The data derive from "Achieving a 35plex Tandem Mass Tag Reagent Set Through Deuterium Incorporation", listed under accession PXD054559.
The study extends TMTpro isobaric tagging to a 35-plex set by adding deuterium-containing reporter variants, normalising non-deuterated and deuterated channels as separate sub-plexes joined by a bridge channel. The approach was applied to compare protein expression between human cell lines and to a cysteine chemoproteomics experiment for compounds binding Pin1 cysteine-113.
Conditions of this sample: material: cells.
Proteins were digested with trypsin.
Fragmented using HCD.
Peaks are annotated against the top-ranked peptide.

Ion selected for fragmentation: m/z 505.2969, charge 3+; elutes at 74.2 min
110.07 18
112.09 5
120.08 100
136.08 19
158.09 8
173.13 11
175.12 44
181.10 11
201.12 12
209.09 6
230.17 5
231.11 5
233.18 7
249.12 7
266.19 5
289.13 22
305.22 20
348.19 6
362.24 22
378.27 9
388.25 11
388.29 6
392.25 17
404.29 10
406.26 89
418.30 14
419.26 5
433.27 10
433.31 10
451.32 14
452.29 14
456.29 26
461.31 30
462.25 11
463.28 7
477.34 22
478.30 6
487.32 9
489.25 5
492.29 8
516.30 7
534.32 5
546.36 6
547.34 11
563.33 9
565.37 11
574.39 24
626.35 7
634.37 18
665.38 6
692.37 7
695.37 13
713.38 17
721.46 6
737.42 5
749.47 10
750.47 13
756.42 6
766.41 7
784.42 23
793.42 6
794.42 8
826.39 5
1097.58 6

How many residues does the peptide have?
Its length is 11 residues.

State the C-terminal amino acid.
That is arginine (R).

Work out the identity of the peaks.
112.09: R-NH3 immonium
120.08: F immonium
158.09: y1-NH3
175.12: y1
305.22: tag ion
362.24: b1
433.31: a2
461.31: b2
492.29: y4
563.33: y5
574.39: b3
692.37: y6
721.46: b4
793.42: y7

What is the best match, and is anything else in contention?
(tmtpro)-GVIFTEAFVAR
Confidence in the match: near certain, 99%

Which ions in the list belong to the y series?
y1, y4, y5, y6 and y7.

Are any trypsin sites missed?
Zero.